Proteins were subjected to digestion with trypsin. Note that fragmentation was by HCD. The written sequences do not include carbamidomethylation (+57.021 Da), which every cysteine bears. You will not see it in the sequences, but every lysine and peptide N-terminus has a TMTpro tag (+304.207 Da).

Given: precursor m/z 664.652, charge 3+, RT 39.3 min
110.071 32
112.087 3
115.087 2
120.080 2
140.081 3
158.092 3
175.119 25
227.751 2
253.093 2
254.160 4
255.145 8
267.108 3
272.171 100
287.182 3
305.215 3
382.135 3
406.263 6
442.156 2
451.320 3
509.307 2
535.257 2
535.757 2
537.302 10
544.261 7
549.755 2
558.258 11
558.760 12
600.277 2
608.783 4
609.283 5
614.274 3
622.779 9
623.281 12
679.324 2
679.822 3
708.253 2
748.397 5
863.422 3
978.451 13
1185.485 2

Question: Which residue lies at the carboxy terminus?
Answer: Arginine [R].

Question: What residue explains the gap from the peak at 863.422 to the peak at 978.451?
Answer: Measured gap 115.029 versus residue mass 115.027: a match to aspartate (D).

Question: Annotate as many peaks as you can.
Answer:
- 175.12: y1 +R
- 272.17: y2 +P
- 406.26: b1 +T
- 537.30: b2 +M
- 748.40: b5 +PGG
- 863.42: b6 +N[+0.9840]
- 978.45: b7 +D
- 558.26: b8++ +H
- 622.78: b9++ +E
- 679.32: b10++ +I
- 158.09: y1-NH3
- 254.16: y2-H2O
- 255.15: y2-NH3
- 509.31: a2
- 253.09: internal DH
- 267.11: internal HE
- 382.14: internal DHE
- 442.16: internal PGGN[+0.9840]D
- 110.07: Imm-H
- 112.09: Imm-R-NH3
- 120.08: Imm-F
- 305.22: intact tag
- 558.76: b8++ M+1
- 623.28: b9++ M+1

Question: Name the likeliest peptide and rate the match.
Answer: TMPGGN[+0.9840]DHEIFTDPR - very likely, 85%

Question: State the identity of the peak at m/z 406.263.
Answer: m/z 406.263 represents b1, namely the first residue (T), charge 1+.

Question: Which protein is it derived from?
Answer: Phosphomannomutase 2 (PMM2, O15305), residues 211 to 225.

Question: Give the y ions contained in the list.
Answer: y1 and y2.